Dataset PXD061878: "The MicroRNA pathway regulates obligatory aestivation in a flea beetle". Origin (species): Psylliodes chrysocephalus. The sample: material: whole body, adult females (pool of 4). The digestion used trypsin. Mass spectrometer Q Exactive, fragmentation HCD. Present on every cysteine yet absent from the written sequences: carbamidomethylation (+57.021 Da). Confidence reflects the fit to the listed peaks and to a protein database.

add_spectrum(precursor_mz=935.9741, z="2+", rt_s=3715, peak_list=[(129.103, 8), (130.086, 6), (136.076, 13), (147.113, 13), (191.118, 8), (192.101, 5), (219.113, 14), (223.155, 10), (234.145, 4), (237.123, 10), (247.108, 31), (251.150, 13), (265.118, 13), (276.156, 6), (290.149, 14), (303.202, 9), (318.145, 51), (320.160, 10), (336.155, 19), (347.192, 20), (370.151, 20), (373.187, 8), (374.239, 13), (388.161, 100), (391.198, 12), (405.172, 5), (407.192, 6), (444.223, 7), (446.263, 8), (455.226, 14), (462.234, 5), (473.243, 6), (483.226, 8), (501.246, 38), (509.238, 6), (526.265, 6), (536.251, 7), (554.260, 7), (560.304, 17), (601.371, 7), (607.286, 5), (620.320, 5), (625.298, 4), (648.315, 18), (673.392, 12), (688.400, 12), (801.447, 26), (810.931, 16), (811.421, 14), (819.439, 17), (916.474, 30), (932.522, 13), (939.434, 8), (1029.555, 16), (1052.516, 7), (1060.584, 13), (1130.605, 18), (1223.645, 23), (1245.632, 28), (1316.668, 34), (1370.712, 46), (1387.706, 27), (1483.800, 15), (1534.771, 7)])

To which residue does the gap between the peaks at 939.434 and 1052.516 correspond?
The two peaks differ by 113.082; this matches leucine or isoleucine (L/I), residue mass 113.084.

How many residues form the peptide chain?
Number of residues: 17.

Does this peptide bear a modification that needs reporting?
No modifications to list.

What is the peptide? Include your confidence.
SYHIFYQIMSGAVAGVK 90%

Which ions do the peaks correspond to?
- y1-H2O, 129.103
- y1-NH3, 130.086
- immonium Y, 136.076
- y1, 147.113
- int HI-CO, 223.155
- int HI, 251.150
- y3, 303.202
- b3-H2O, 370.151
- y4, 374.239
- b3, 388.161
- b4, 501.246
- int YQIM, 536.251
- y7, 601.371
- a5, 620.320
- b5, 648.315
- y8, 688.400
- y15++, 810.931
- y9, 819.439
- y10, 932.522
- b7, 939.434
- b8, 1052.516
- y11, 1060.584
- y12, 1223.645
- y13, 1370.712
- y14, 1483.800
Probably co-isolated: YTAFAADTLDGALNVAEK/2 at m/z 935.47, with b2 265.118, y2 276.156, b3 336.155, y3 347.192, y4 446.263, b4 483.226, b5 554.260, y5 560.304, b6 625.298, y6 673.392, y8 801.447, y9 916.474, y10 1029.555, y11 1130.605, y12 1245.632, y13 1316.668, y14 1387.706, y15 1534.771